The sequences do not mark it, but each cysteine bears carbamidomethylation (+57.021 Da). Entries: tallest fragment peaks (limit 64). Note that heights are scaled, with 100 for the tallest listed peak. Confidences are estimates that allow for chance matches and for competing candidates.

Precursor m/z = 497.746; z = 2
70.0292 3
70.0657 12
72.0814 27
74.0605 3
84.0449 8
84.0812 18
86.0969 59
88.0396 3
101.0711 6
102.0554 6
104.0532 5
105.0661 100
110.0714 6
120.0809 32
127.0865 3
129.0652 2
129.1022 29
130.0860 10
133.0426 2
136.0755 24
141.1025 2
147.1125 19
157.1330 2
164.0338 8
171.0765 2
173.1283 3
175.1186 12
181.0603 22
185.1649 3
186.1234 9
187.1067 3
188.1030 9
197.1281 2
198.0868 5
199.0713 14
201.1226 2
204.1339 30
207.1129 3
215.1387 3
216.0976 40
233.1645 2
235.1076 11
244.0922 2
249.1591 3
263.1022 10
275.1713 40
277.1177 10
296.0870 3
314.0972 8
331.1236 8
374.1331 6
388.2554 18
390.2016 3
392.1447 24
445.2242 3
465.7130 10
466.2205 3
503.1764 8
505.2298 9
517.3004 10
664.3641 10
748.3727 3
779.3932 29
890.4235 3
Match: SQDFELAGK, near certain
Modifications: none | Elemental formula: C43H67N11O16 | Monoisotopic mass: 993.4767 Da | Neutral mass: 993.477 Da
Annotation:
m/z 86.0969: imm L/I
m/z 216.0976: b2
m/z 275.1713: y3
m/z 120.0809: imm F
m/z 204.1339: y2
m/z 129.1022: y1-H2O
m/z 779.3932: y7
m/z 392.1447: int DFE
m/z 147.1125: y1
m/z 388.2554: y4
m/z 84.0812: imm K-NH3
m/z 199.0713: b2-NH3
m/z 235.1076: int DF-CO
m/z 517.3004: y5
m/z 130.0860: y1-NH3
m/z 263.1022: int DF
m/z 277.1177: int FE
m/z 664.3641: y6
m/z 186.1234: y2-H2O
m/z 505.2298: int DFEL
m/z 188.1030: a2
m/z 314.0972: b3-NH3
m/z 84.0449: imm E-H2O
m/z 331.1236: b3
m/z 101.0711: imm Q
m/z 102.0554: imm E
m/z 374.1331: int DFE-H2O
m/z 198.0868: b2-H2O
m/z 445.2242: y8-H2O++
m/z 390.2016: y7++
m/z 890.4235: y8-NH3
m/z 88.0396: imm D
m/z 187.1067: y2-NH3
m/z 244.0922: int QD
m/z 129.0652: int AG

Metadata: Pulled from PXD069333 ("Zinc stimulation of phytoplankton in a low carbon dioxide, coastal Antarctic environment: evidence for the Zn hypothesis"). The sample: organism: marine phytoplankton community (marine metagenome); material: seawater particulate biomass on GFF filter; setting: coastal Antarctic surface ocean, shipboard incubation. The digest was prepared with trypsin. Note that the instrument was Orbitrap Fusion.